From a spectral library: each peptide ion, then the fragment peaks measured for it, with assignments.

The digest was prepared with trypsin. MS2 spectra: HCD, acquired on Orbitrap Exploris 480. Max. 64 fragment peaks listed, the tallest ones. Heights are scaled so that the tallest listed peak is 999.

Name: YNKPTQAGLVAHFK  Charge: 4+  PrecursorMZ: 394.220
101.07 58 immonium Q
104.05 51
110.07 105 immonium H
119.05 69
120.08 320 immonium F
129.07 49
129.10 310 y1-H2O
136.08 999 immonium Y
143.12 109
147.04 117
147.11 177 y1
157.10 107
171.11 76
175.12 63
177.10 101
185.17 357
198.13 58
201.12 144 y5 3+
213.16 169
226.12 86
240.26 48
285.14 50
294.18 101 y2
308.17 74
311.41 47
327.17 42 int(PTQ)
341.06 45
386.15 47
386.24 72 y7 2+
431.24 141 y3
441.98 50
461.28 66
462.28 91
488.78 107
501.10 72
502.28 252 y4
519.11 112
530.42 58
557.35 79
558.35 128
569.31 56
574.36 240
575.36 525
584.84 56
589.79 56
601.35 349 y5
632.19 118
641.27 55
671.20 397
674.43 125
689.22 663
696.41 58
697.38 86
714.44 79 y6
771.46 147 y7
842.49 73 y8
Estimated probability: 99%

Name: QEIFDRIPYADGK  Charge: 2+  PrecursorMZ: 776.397
101.07 59 a1
102.06 47 immonium E
104.05 40
120.08 110 immonium F
129.10 164 y1-H2O
130.09 47 y1-NH3
147.11 98 y1
186.13 53 y2-H2O
204.14 517 y2
230.12 95 a2
240.10 79 b2-H2O
241.08 66 b2-NH3
258.11 231 b2
319.16 200 y3
353.18 33 b3-H2O
371.19 61 b3
390.20 142 y4
447.19 60 int(PYAD)
553.26 50 y5
591.30 37 y10 2+
611.81 40
612.31 85
632.31 62 y6-H2O
647.85 104 y11 2+
650.32 336 y6
665.83 90 b11-H2O 2+
685.34 35
685.84 36
716.37 38
758.39 104
758.88 118
763.41 41 y7
767.39 449 precursor-H2O 2+
767.89 999 precursor-NH3 2+
771.37 36
772.37 70 b6-NH3
789.39 127 b6
795.39 51
795.89 116
857.46 50
861.41 50
874.48 88 a7
885.46 109 b7-NH3
902.48 178 b7
919.51 97 y8
978.48 44
1034.53 64 y9
1035.52 53
1091.55 46
1134.60 35 a9
1145.58 53 b9-NH3
1162.59 68 b9
1163.61 67
1181.60 205 y10
1205.63 46 a10
1216.61 66 b10-NH3
1233.63 126 b10
1294.68 174 y11
1330.65 35 b11-H2O
1331.63 145 b11-NH3
1348.66 279 b11
1388.65 38 b12-NH3
1405.68 60 b12
1423.71 66
Estimated probability: 99%

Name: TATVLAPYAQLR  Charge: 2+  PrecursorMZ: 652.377
101.07 38 immonium Q
103.51 25
110.07 22
120.08 21
129.10 182
145.10 66 a2
159.08 18
159.09 19
173.09 150 b2
173.11 17
173.13 82 int(TV-CO)
175.12 44 y1
183.11 19 int(TV-H2O)
189.07 20
201.12 90 int(TV)
228.14 17
230.11 17
242.19 52
254.15 49
256.13 190 b3-H2O
274.14 156 b3
289.13 22
296.20 28 int(TVL-H2O)
301.19 19
302.15 33
314.21 58 int(TVL)
327.16 21
327.21 53
339.20 18
345.22 23 a4
351.20 69
355.20 185 b4-H2O
367.24 24
369.22 23
373.21 64 b4
374.21 73 y6 2+
385.25 18 int(ATVL)
423.26 19
426.24 28
450.28 37
460.22 19 int(PYAQ)
468.28 65 b5-H2O
486.30 37 b5
511.32 21
521.31 43
539.32 58 b6-H2O
557.33 17 b6
559.31 20
577.32 74
650.36 23 y5
730.39 53 y6-NH3
747.42 999 y6
800.44 18
807.49 25
818.46 660 y7
818.66 21
819.28 18
857.46 18
931.54 568 y8
931.78 18
1019.56 98
1030.61 122 y9
1031.60 60
1131.66 91 y10
Estimated probability: 99%